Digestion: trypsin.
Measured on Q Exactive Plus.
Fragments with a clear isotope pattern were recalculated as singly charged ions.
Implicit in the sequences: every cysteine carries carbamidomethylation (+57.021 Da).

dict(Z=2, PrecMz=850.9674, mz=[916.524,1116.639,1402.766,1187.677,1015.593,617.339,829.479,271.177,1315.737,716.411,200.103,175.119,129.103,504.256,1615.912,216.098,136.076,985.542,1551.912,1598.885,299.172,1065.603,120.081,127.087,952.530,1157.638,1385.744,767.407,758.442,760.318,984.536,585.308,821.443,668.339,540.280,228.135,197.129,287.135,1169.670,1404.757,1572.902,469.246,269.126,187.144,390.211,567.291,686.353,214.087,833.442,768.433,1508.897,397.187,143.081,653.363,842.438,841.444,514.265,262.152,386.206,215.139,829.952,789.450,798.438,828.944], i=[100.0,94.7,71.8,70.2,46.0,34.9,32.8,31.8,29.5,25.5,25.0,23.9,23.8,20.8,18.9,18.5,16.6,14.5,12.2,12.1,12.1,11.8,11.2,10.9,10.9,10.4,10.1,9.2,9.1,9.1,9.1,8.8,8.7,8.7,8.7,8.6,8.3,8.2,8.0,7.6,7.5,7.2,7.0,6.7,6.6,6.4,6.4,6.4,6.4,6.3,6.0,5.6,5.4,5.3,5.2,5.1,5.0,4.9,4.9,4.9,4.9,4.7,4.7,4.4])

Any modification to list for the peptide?
No.

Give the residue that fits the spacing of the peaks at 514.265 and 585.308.
Delta = 71.043; match: alanine (A) (residue mass 71.037).

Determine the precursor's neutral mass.
A neutral mass of 1699.920 Da follows from (m/z − 1.00728) × 2.

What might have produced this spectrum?
AAGVSQATVSLVLNQSR
Confidence: 99%

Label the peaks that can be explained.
{"y1": 175.119, "y2": 262.152, "y3": 390.211, "y4": 504.256, "y5": 617.339, "y6": 716.411, "y8": 916.524, "y9": 1015.593, "y10": 1116.639, "y11": 1187.677, "y12": 1315.737, "y13": 1402.766, "b2": 143.081, "b3": 200.103, "b4": 299.172, "b5": 386.206, "b6": 514.265, "b7": 585.308, "b8": 686.353, "b11": 985.542, "y11-H2O": 1169.670, "y13-NH3": 1385.744, "b7-H2O": 567.291, "b8-H2O": 668.339, "b9-H2O": 767.407, "a4": 271.177, "int(SQ)": 216.098, "int(LN)": 228.135, "int(SQA-H2O)": 269.126, "int(SQA)": 287.135}

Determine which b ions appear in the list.
b2, b3, b4, b5, b6, b7, b8 and b11.

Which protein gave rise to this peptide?
LacI family DNA-binding transcriptional regulator (N5E88_21220, A0AA42R209), residues 15 to 31 (other genes whose proteins hold it: 11).

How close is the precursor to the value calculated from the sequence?
Calculated m/z 850.9681 implies an error of -0.9 ppm.